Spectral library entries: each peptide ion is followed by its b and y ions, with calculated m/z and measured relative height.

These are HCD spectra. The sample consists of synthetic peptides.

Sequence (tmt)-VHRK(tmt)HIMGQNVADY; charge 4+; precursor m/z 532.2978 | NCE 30
  MZ 182.081 INT 28 = y1
  MZ 297.108 INT 20 = y2
  MZ 368.145 INT 1 = y3
  MZ 454.285 INT 2 = b7+++
  MZ 473.292 INT 1 = b8+++
  MZ 502.264 INT 2 = y11+++
  MZ 515.978 INT 17 = b9+++
  MZ 553.992 INT 100 = b10+++
  MZ 587.015 INT 50 = b11+++
  MZ 610.694 INT 33 = b12+++
  MZ 649.037 INT 62 = b13+++
  MZ 773.464 INT 2 = b9++
  MZ 830.485 INT 9 = b10++
  MZ 880.019 INT 1 = b11++

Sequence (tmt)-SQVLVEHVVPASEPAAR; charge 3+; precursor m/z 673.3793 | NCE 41
  MZ 175.119 INT 22 = y1
  MZ 246.156 INT 2 = y2
  MZ 317.202 INT 5 = b1
  MZ 399.709 INT 2 = y8++
  MZ 414.246 INT 48 = y4
  MZ 445.261 INT 28 = b2
  MZ 511.795 INT 33 = b7++
  MZ 544.329 INT 63 = b3
  MZ 561.329 INT 3 = b8++
  MZ 610.864 INT 1 = b9++
  MZ 630.321 INT 7 = y6
  MZ 657.413 INT 84 = b4
  MZ 701.358 INT 9 = y7
  MZ 756.482 INT 58 = b5
  MZ 798.410 INT 81 = y8
  MZ 885.524 INT 100 = b6
  MZ 897.479 INT 28 = y9
  MZ 996.547 INT 11 = y10
  MZ 1022.583 INT 3 = b7
  MZ 1133.606 INT 3 = y11
  MZ 1262.649 INT 1 = y12

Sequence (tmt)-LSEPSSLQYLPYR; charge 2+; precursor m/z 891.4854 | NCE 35
  MZ 175.119 INT 28 = y1
  MZ 338.182 INT 3 = y2
  MZ 343.254 INT 5 = b1
  MZ 430.286 INT 37 = b2
  MZ 435.235 INT 33 = y3
  MZ 548.319 INT 8 = y4
  MZ 559.329 INT 83 = b3
  MZ 656.382 INT 4 = b4
  MZ 711.382 INT 7 = y5
  MZ 743.414 INT 7 = b5
  MZ 830.446 INT 18 = b6
  MZ 839.441 INT 6 = y6
  MZ 943.530 INT 14 = b7
  MZ 952.525 INT 8 = y7
  MZ 1039.557 INT 5 = y8
  MZ 1071.588 INT 27 = b8
  MZ 1126.589 INT 5 = y9
  MZ 1223.642 INT 100 = y10
  MZ 1234.652 INT 14 = b9
  MZ 1347.736 INT 13 = b10
  MZ 1352.684 INT 20 = y11
  MZ 1607.852 INT 8 = b12

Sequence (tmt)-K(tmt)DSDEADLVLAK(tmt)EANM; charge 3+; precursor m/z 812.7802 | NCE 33
  MZ 150.058 INT 1 = y1
  MZ 264.101 INT 3 = y2
  MZ 294.218 INT 1 = b1++
  MZ 351.731 INT 16 = b2++
  MZ 395.247 INT 1 = b3++
  MZ 452.761 INT 26 = b4++
  MZ 503.284 INT 4 = y7++
  MZ 517.282 INT 11 = b5++
  MZ 552.800 INT 7 = b6++
  MZ 587.428 INT 1 = b1
  MZ 610.314 INT 100 = b7++
  MZ 666.856 INT 58 = b8++
  MZ 702.392 INT 5 = y11++
  MZ 716.390 INT 40 = b9++
  MZ 772.932 INT 12 = b10++
  MZ 808.451 INT 3 = b11++
  MZ 821.439 INT 11 = y5
  MZ 892.476 INT 17 = y6
  MZ 904.514 INT 1 = b4
  MZ 987.080 INT 2 = b12++
  MZ 1005.560 INT 19 = y7
  MZ 1033.557 INT 1 = b5
  MZ 1051.601 INT 1 = b13++
  MZ 1104.628 INT 6 = y8
  MZ 1217.713 INT 4 = y9
  MZ 1219.621 INT 4 = b7
  MZ 1332.705 INT 3 = b8
  MZ 1403.777 INT 2 = y11
  MZ 1431.773 INT 1 = b9

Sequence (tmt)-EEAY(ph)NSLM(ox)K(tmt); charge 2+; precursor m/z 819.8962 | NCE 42
  MZ 359.213 INT 95 = b1
  MZ 376.276 INT 80 = y1
  MZ 488.255 INT 100 = b2
  MZ 523.311 INT 8 = y2
  MZ 559.292 INT 64 = b3
  MZ 636.395 INT 3 = y3
  MZ 802.322 INT 24 = b4
  MZ 916.365 INT 26 = b5
  MZ 1003.397 INT 16 = b6
  MZ 1116.481 INT 8 = b7

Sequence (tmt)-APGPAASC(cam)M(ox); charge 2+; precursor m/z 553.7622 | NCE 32
  MZ 166.053 INT 100 = y1
  MZ 301.207 INT 48 = b1
  MZ 326.084 INT 59 = y2
  MZ 413.116 INT 21 = y3
  MZ 455.282 INT 33 = b3
  MZ 484.153 INT 4 = y4
  MZ 552.334 INT 3 = b4
  MZ 623.371 INT 87 = b5
  MZ 652.243 INT 3 = y6
  MZ 694.409 INT 84 = b6
  MZ 781.441 INT 60 = b7
  MZ 806.317 INT 6 = y8
  MZ 941.471 INT 31 = b8

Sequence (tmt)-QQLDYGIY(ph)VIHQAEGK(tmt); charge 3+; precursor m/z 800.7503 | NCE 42
  MZ 358.229 INT 40 = b1
  MZ 376.276 INT 83 = y1
  MZ 433.297 INT 67 = y2
  MZ 449.751 INT 22 = y6++
  MZ 486.287 INT 40 = b2
  MZ 562.340 INT 54 = y3
  MZ 599.371 INT 24 = b3
  MZ 633.377 INT 100 = y4
  MZ 714.398 INT 93 = b4
  MZ 761.435 INT 51 = y5
  MZ 877.462 INT 31 = b5
  MZ 898.494 INT 32 = y6
  MZ 934.483 INT 89 = b6
  MZ 1011.578 INT 6 = y7
  MZ 1047.567 INT 41 = b7
  MZ 1110.647 INT 3 = y8
  MZ 1290.597 INT 18 = b8
  MZ 1389.665 INT 8 = b9